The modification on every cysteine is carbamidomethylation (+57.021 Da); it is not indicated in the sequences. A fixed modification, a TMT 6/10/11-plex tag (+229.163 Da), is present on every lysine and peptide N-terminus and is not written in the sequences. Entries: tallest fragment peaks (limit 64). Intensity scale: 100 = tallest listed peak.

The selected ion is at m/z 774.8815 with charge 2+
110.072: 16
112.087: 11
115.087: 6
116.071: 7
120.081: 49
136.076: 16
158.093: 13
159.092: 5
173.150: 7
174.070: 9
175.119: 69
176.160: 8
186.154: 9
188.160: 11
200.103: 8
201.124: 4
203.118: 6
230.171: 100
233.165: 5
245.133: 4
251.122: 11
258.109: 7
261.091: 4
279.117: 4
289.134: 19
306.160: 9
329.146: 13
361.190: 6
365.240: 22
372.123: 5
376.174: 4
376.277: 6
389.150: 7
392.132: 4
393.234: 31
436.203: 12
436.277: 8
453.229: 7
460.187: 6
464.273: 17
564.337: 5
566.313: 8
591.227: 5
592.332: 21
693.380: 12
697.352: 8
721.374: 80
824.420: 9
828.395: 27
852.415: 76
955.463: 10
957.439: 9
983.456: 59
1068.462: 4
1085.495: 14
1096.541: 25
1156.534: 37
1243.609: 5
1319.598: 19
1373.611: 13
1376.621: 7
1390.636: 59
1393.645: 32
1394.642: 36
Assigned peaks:
175.119: y1
306.160: y2
453.229: y3
566.313: y4
697.352: y5
828.395: y6
957.439: y7
1085.495: y8
1156.534: y9
393.234: b1
464.273: b2
592.332: b3
721.374: b4
852.415: b5
983.456: b6
1096.541: b7
1243.609: b8
158.093: y1-NH3
289.134: y2-NH3
436.203: y3-NH3
1068.462: y8-NH3
365.240: a1
436.277: a2
564.337: a3
693.380: a4
824.420: a5
955.463: a6
200.103: AQ internal
245.133: ML internal
251.122: FM-CO internal
258.109: QE internal
261.091: EM internal
279.117: FM internal
329.146: AQE internal
376.174: MML internal
389.150: QEM internal
392.132: EMM internal
460.187: AQEM internal
112.087: imm R-NH3
120.081: imm F
136.076: imm Y
230.171: whole tag
What it could be: {"YAQEMMLFMR": "near certain"}
Mods: only the fixed ones
Theoretical neutral mass: 1547.7502 Da
Precursor mass error: -1.1 ppm
Explained intensity: 75%
Bonds covered: 9 of 9
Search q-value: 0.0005
Protein: BcDNA.GH02220 (OXA1L, Q9Y171)
Residues: 210-219
Precursor neutral mass: 1547.748 Da

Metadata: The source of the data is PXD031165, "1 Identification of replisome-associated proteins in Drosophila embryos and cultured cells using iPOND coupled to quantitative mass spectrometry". The sample was sourced from Drosophila melanogaster. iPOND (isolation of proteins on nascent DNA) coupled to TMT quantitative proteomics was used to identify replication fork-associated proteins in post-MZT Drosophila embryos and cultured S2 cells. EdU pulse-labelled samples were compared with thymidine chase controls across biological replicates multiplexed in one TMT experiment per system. Sample details: extract: iPOND streptavidin pull-down of EdU-labelled nascent chromatin; multiplexed conditions: EdU pulse and thymidine chase replicates. The digesting enzyme was trypsin. How were the ions fragmented? By HCD.